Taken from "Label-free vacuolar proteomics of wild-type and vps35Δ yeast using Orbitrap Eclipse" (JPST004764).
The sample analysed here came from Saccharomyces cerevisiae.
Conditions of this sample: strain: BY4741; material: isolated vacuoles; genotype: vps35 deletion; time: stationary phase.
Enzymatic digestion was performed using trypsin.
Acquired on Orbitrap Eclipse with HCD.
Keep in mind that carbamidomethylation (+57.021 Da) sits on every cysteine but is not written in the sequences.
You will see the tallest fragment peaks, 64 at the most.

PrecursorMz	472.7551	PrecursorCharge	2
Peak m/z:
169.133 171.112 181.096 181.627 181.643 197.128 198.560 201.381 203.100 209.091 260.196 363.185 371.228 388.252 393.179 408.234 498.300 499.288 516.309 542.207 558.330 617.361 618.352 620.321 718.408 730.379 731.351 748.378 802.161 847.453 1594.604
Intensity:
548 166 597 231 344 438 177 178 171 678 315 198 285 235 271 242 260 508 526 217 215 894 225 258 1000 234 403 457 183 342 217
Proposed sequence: EPTTQQIK
Chance of being right: 0.99
Elemental formula: C40H69N11O15
Theoretical neutral mass: 943.4975 Da
Mass error: -1.9 ppm
Intensity explained: 46%
Bonds covered: 6 of 7
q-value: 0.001
From protein: Elongation factor G, mitochondrial (MEF1, P25039)
Precursor neutral mass: 943.496 Da
Order not shown by the fragments: I7-K8
Assignments: 718.408 = y6 | 617.361 = y5 | 209.091 = b2-H2O | 516.309 = y4 | 499.288 = y4-NH3 | 260.196 = y2 | 371.228 = y3-NH3 | 498.300 = y4-H2O | 408.234 = y7(2+) | 388.252 = y3 | 203.100 = int. TT